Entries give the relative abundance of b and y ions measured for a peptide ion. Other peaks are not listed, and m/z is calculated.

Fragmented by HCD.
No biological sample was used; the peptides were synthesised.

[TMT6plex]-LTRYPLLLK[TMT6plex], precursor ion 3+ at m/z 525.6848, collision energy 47
300.705 53 b3^2
343.254 48 b1
376.276 100 y1
382.237 3 b4^2
430.763 14 b5^2
444.302 29 b2
487.305 18 b6^2
489.360 80 y2
543.847 8 b7^2
566.376 2 y7^2
600.403 11 b3
602.444 48 y3
616.900 2 y8^2
715.528 13 y4
812.581 22 y5
973.603 7 b6
975.644 4 y6
1086.687 4 b7

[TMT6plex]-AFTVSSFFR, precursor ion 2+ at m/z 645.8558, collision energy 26
175.119 100 y1
301.207 75 b1
322.187 10 y2
448.276 33 b2
469.256 5 y3
549.323 30 b3
556.288 8 y4
643.320 19 y5
648.392 33 b4

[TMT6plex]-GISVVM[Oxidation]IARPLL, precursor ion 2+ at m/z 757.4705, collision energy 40
132.102 2 y1
245.186 16 y2
287.192 88 b1
342.239 44 y3
400.276 62 b2
487.308 81 b3
498.340 10 y4
569.377 21 y5
586.376 100 b4
586.855 4 b9^2
682.461 16 y6
685.445 90 b5
832.480 15 b6
945.564 2 b7
1016.601 2 b8

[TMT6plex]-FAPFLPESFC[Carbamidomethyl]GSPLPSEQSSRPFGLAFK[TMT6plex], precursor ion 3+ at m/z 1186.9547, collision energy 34
376.276 13 y1
377.239 57 b1
448.276 100 b2
523.344 11 y2
545.328 4 b3
582.858 1 y8^2
594.381 9 y3
626.374 3 y9^2
669.890 3 y10^2
692.397 41 b4
707.465 1 y4
733.919 12 y11^2
764.487 4 y5
798.441 2 y12^2
805.481 77 b5
841.957 1 y13^2
890.483 36 y14^2
911.555 2 y6
995.552 26 y16^2
1008.608 17 y7
1031.576 10 b7
1039.068 7 y17^2
1067.578 10 y18^2
1118.608 4 b8
1147.594 9 y19^2
1221.128 5 y20^2
1264.644 16 y21^2
1276.128 3 b21^2
1329.165 2 y22^2
1338.773 3 y10
1377.692 67 y23^2
1425.707 2 b10
1434.234 8 y24^2
1466.832 2 y11
1482.729 2 b11
1556.294 17 y26^2
1569.761 4 b12
1591.813 5 y27^2
1592.294 8 b27^2
1779.959 7 y14

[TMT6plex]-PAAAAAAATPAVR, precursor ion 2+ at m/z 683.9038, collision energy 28
175.119 100 y1
274.187 4 y2
398.260 64 b2
442.277 28 y4
469.297 57 b3
540.334 49 b4
543.325 10 y5
611.371 40 b5
614.362 18 y6
682.409 39 b6
685.399 30 y7
753.446 27 b7
756.436 28 y8
824.483 30 b8
827.473 37 y9
898.510 39 y10
925.530 44 b9
969.548 24 y11
1040.585 13 y12
1093.620 5 b11
1192.689 10 b12

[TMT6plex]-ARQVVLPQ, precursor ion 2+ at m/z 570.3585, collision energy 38
147.076 17 y1
244.129 100 y2
342.721 16 b4^2
357.213 6 y3
392.256 35 b5^2
448.798 37 b6^2
497.324 13 b7^2
585.367 4 b3
684.435 7 b4
783.504 30 b5
896.588 34 b6

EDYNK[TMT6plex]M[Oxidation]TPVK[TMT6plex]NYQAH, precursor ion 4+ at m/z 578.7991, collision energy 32
156.077 62 y1
227.114 22 y2
245.077 13 b2
355.172 4 y3
395.891 6 y8^3
408.140 2 b3
440.224 4 b5^2
495.272 10 y6^2
518.236 2 y4
544.806 9 y7^2
593.333 100 y8^2
597.671 10 y11^3
632.279 4 y5
635.685 9 y12^3
643.856 22 y9^2
690.040 11 y13^3
717.374 16 y10^2
879.441 2 b5
989.537 2 y6